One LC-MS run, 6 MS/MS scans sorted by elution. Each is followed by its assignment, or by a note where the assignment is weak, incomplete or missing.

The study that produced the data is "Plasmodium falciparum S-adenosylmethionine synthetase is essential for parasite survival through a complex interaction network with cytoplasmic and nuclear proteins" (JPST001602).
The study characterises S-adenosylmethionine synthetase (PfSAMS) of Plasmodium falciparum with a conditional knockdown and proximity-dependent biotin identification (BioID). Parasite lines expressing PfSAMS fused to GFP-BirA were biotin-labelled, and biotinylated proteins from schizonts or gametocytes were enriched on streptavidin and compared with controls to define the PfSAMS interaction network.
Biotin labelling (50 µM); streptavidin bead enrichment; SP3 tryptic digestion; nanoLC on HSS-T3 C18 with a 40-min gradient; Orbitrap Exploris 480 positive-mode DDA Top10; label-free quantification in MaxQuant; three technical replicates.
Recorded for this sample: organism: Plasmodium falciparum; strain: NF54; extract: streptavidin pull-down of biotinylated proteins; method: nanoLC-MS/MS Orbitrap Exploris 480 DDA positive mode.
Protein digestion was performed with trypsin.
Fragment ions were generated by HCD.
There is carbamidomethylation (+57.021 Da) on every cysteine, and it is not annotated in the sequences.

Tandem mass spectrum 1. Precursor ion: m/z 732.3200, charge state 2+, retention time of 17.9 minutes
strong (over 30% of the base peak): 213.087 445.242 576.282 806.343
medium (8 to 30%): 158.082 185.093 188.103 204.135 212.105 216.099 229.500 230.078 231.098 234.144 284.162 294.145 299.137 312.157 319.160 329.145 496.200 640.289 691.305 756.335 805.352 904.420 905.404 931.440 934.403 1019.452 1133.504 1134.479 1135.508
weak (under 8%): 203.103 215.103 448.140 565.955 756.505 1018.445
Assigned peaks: y2 +SK = 234.14, y4 +PN = 445.24, y5 +M = 576.28, y6 +D = 691.31, y7 +N(+0.98) = 806.34, y8 +V = 905.40, y9 +N = 1019.45, y10 +D = 1134.48, b2 +ET = 231.10, b2-H2O = 213.09, b3-H2O = 312.16, b6-H2O = 640.29, a2 = 203.10, int. PN = 212.11, int. VD = 215.10, int. DN = 230.08, int. PNS = 299.14, int. VDN = 329.15
Proposed peptide: ETVDNVN(+0.98)DMPNSK (confidence 0.55); else ETVDN(+0.98)VNDMPNSK (confidence 0.40)
Localization is not certain.
Neutral mass: 1462.625 Da

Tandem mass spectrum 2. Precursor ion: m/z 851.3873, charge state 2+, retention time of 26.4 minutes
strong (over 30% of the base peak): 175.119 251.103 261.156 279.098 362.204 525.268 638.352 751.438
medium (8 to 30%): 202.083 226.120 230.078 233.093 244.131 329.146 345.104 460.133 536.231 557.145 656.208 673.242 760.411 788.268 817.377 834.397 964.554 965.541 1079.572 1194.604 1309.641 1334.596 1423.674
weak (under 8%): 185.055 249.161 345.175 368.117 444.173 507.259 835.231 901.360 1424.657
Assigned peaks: y2 +NK = 261.16, y3 +T = 362.20, y4 +Y = 525.27, y5 +L = 638.35, y6 +L = 751.44, y8 +NV = 964.55, y9 +D = 1079.57, y10 +D = 1194.60, y11 +N(+0.98) = 1309.64, y12 +N = 1423.67, b2 +YD = 279.10, y2-NH3 = 244.13, y3-NH3 = 345.18, y4-H2O = 507.26, b7-NH3 = 835.23, a2 = 251.10, int. DN-CO = 202.08, int. DN = 230.08, int. DNV = 329.15, int. DNN(+0.98) = 345.10, int. DDNV = 444.17, int. DNN(+0.98)D = 460.13
Proposed peptide: YDNN(+0.98)DDNVLLYTNK (confidence 0.90); else YDN(+0.98)NDDNVLLYTNK (confidence 0.10)
Localization is not certain.
Error: +4.2 ppm
Cleavages seen: 10 of 13
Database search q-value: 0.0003
Neutral mass: 1700.760 Da
Residues whose order the peaks leave open: Y1-D2, N7-V8, N13-K14

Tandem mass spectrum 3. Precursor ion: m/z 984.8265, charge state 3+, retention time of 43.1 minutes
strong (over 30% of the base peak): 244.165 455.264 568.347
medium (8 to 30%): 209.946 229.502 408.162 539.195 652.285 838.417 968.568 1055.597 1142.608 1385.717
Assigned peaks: y2 +PK = 244.17, y4 +PN = 455.26, y5 +I = 568.35, y9 = 968.57, y10 +S = 1055.60, y14 = 1385.72, b3 +MFE = 408.16
Proposed peptide: MFEM(+15.99)INEGASVIDIGGESSGPFVIPNPK picked at isotope +1 (confidence 0.75); else M(+15.99)FEMINEGASVIDIGGESSGPFVIPNPK picked at isotope +1 (confidence 0.10); else MFEM(+15.99)IN(+0.98)EGASVIDIGGESSGPFVIPNPK (confidence 0.05)
Neutral mass: 2951.458 Da (M+1 peak)

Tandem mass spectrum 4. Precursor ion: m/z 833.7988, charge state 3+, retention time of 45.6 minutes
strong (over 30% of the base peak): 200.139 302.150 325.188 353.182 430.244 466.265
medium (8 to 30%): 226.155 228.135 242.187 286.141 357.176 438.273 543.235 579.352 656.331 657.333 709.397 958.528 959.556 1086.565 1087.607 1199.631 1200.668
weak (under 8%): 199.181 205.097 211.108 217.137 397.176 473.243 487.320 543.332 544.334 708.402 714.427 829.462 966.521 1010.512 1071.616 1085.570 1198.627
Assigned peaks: y4 = 487.32, y8 = 959.56, y9(2+) +K = 544.33, y16(2+) = 966.52, y18(2+) +PI = 1071.62, b2 +NI = 228.14, b3 +E = 357.18, b2-NH3 = 211.11, a2 = 200.14
Proposed peptide: NIEPINNQDLFIKPFIDILNK picked at isotope +1 (confidence 0.85)
Cleavages seen: 6 of 20
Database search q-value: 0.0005
Neutral mass: 2498.375 Da (M+1 peak)
Residues whose order the peaks leave open: N1-I2, P4-I5, N6-I12, P14-D17, I18-K21

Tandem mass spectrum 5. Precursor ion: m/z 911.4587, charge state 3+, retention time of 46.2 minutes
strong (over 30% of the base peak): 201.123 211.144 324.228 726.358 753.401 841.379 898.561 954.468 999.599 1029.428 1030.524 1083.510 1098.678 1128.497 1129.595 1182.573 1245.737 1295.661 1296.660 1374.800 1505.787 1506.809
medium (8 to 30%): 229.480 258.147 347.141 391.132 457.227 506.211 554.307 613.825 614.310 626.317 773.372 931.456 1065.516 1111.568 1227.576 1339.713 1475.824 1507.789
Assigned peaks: y5 = 554.31, y7 +GD = 726.36, y8 +D = 841.38, y9 +L = 954.47, y10 +E = 1083.51, y11 +V = 1182.57, y12 +L = 1295.66, y14 +PI = 1505.79, y14(2+) = 753.40, b9 = 1029.43, b10 +V = 1128.50, b11 +V = 1227.58, b6-H3PO4 = 626.32, b7-H3PO4 = 773.37, b9-H3PO4 = 931.46, b9-H2O(2+) = 506.21, b10-H3PO4 = 1030.52, b11-H3PO4 = 1129.60, b12-H3PO4(2+) = 613.83, b13-H3PO4 = 1339.71, int. PI = 211.14, int. TGV = 258.15, int. PIL = 324.23, int. VELD = 457.23, y12 isotope = 1296.66
Proposed peptide: S(+79.97)KGEELFTGVVPILVELDGDVNGHK (confidence 0.95)
Error: +2.7 ppm
Cleavages seen: 10 of 24
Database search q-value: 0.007
Neutral mass: 2731.354 Da
Residues whose order the peaks leave open: S1-G9, P12-I13, G19-D20, V21-K25

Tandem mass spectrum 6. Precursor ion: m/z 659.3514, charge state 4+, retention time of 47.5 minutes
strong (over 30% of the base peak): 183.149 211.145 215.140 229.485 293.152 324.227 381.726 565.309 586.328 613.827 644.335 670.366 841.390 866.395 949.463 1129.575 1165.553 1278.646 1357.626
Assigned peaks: none
Proposed peptide: unassigned
Neutral mass: 2633.376 Da